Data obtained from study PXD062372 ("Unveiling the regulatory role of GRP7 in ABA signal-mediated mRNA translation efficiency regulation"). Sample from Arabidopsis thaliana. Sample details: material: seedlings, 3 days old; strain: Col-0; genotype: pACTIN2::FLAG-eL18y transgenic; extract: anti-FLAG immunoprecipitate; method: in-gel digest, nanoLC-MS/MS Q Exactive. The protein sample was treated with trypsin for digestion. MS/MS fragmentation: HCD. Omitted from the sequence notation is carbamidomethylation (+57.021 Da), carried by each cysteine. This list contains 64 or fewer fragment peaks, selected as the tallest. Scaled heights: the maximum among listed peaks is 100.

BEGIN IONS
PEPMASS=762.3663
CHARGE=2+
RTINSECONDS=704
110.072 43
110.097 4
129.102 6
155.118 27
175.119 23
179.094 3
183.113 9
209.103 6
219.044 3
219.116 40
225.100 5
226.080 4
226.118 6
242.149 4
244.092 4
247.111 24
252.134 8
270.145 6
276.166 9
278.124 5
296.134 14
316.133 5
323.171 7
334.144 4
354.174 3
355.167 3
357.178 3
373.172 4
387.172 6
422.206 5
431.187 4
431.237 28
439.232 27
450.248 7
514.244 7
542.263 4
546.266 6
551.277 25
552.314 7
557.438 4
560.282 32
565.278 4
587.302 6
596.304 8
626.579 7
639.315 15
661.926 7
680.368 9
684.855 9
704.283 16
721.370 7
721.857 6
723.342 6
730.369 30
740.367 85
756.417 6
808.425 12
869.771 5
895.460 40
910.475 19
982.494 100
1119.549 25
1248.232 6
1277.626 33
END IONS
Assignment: M[Oxidation]VSAHSSQQIYTR [99%]
PTMs: oxidation on M1; Formula: C63H102N20O22S; Calculated monoisotopic mass: 1522.7198 Da; Error: -1.2 ppm; Share of listed intensity explained: 62%; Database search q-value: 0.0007; Order not fixed by the main ion series: M1-V2
What each peak is: 110.072 (imm. H) | 175.119 (y1) | 183.113 (b2-CH4SO) | 209.103 (int(AH)) | 219.116 (a2) | 225.100 (int(HS)) | 242.149 (int(QI)) | 247.111 (b2) | 270.145 (b3-CH4SO) | 276.166 (y2) | 278.124 (int(SAH-H2O)) | 296.134 (int(SAH)) | 316.133 (b3-H2O) | 334.144 (b3) | 387.172 (b4-H2O) | 422.206 (y3-NH3) | 431.187 (int(SSQQ)) | 439.232 (y3) | 551.277 (y9-H2O++) | 552.314 (y4) | 560.282 (y9++) | 639.315 (y11++) | 680.368 (y5) | 730.369 (parent-CH4SO++) | 808.425 (y6) | 895.460 (y7) | 982.494 (y8) | 1119.549 (y9) | 1277.626 (y11)